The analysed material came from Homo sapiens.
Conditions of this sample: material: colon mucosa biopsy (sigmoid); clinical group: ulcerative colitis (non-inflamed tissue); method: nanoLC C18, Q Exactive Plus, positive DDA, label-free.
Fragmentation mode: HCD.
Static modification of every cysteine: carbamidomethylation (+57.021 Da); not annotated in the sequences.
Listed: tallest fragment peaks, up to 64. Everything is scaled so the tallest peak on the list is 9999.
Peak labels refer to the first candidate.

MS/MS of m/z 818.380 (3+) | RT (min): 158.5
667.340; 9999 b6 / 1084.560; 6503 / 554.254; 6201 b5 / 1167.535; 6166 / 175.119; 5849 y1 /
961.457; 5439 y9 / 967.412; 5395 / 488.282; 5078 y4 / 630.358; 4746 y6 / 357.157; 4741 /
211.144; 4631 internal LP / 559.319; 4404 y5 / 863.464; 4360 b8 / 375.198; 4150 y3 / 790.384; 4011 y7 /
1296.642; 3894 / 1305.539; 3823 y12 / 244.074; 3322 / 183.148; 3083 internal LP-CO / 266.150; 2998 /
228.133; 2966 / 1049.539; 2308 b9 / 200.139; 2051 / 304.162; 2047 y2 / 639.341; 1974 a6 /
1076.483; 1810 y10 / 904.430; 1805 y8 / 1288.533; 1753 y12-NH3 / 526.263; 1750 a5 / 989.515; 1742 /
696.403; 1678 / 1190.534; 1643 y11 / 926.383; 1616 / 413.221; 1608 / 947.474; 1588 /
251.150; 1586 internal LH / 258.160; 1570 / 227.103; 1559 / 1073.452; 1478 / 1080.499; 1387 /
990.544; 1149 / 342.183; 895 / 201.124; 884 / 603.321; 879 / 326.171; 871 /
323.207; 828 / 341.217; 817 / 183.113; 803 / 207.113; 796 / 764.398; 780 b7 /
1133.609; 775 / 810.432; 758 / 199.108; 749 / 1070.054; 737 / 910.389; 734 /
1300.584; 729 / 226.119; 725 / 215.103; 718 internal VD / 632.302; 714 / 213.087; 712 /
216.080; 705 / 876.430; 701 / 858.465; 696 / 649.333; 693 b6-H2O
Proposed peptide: SDTLHLPVWVDNDGNCAALAER
Assignment confidence: 90%
Close rivals: none close
Formula: C104H161N31O36S | Bonds covered: 17 of 21 | Protein match: Bifunctional UDP-N-acetylglucosamine 2-epimerase/N-acetylmannosamine kinase (GNE, Q9Y223) | Organism: Homo sapiens | Measured neutral mass: 2452.118 Da | Residues the ladder does not order: S1-H5